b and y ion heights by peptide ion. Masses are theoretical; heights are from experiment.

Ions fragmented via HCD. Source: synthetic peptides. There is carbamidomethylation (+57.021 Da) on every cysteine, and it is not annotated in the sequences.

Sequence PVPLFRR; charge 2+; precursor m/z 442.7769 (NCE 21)
	175.119;7 y_1
	197.128;16 b_2
	344.716;100 y_5++
	394.250;4 y_6++
	478.288;2 y_3
	591.373;1 y_4
	688.425;30 y_5
	710.435;5 b_6

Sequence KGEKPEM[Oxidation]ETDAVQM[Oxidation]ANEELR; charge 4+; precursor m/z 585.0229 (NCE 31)
	175.119;9 y_1
	288.203;13 y_2
	315.166;3 b_3
	417.246;11 y_3
	439.705;6 y_7++
	443.261;6 b_4
	444.543;5 b_12+++
	473.221;3 b_8++
	503.735;11 y_8++
	523.745;5 b_9++
	536.241;15 b_14+++
	546.288;21 y_4
	553.269;5 y_9++
	581.258;32 b_10++
	616.777;100 b_11++
	660.331;47 y_5
	666.311;48 b_12++
	696.825;3 y_12++
	730.340;23 b_13++
	731.368;49 y_6
	816.392;4 b_7
	878.404;26 y_7
	1006.462;6 y_8
	1232.546;4 b_11

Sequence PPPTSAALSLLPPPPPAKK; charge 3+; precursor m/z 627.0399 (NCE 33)
	147.113;8 y_1
	195.113;10 b_2
	319.205;15 y_6++
	367.732;33 y_7++
	393.213;7 b_4
	416.258;79 y_8++
	443.298;7 y_4
	480.245;4 b_5
	540.350;30 y_5
	551.282;9 b_6
	622.320;24 b_7
	637.403;87 y_6
	734.456;63 y_7
	735.404;23 b_8
	822.436;32 b_9
	831.509;100 y_8
	891.530;1 y_18++
	935.520;35 b_10
	944.593;4 y_9
	1048.604;19 b_11

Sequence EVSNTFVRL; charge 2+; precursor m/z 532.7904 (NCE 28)
	132.102;2 y_1
	229.118;18 b_2
	267.674;1 y_4++
	288.203;23 y_2
	316.150;2 b_3
	318.197;1 y_5++
	375.219;1 y_6++
	387.271;25 y_3
	418.735;1 y_7++
	430.193;1 b_4
	468.269;1 y_8++
	531.241;2 b_5
	534.340;41 y_4
	635.388;34 y_5
	678.309;1 b_6
	749.430;20 y_6
	836.462;100 y_7
	933.479;1 b_8
	935.531;1 y_8